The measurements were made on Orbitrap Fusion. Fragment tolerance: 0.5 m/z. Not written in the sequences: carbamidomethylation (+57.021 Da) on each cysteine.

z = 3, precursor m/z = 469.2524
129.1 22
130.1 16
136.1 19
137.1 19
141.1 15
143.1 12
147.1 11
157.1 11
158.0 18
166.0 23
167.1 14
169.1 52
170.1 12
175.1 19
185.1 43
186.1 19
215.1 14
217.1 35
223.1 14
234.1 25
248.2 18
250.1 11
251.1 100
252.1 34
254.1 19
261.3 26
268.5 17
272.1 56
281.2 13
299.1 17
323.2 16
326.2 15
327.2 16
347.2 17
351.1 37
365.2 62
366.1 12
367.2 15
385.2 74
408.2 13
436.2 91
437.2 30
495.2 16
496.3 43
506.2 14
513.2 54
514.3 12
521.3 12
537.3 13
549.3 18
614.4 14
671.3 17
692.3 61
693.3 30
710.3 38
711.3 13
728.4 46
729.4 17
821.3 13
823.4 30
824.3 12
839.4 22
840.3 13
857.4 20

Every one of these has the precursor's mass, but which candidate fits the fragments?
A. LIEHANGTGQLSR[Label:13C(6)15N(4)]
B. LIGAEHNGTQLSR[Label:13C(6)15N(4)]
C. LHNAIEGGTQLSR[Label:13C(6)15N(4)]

The answer is C.

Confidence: firm
Fragment assignments: 251.1 -> b2 | 436.2 -> b4 | 385.2 -> y3 | 365.2 -> b3 | 272.1 -> y2 | 513.2 -> y4 | 728.4 -> y7 | 185.1 -> y1 | 437.2 -> b4 M+1 | 857.4 -> y8 | 549.3 -> b5 | 729.4 -> y7 M+1 | 671.3 -> y6 | 347.2 -> b3-H2O | 223.1 -> a2 | 614.4 -> y5 | 408.2 -> a4 | 521.3 -> y10++ or a5 | 514.3 -> y4 M+1 | 366.1 -> b3 M+1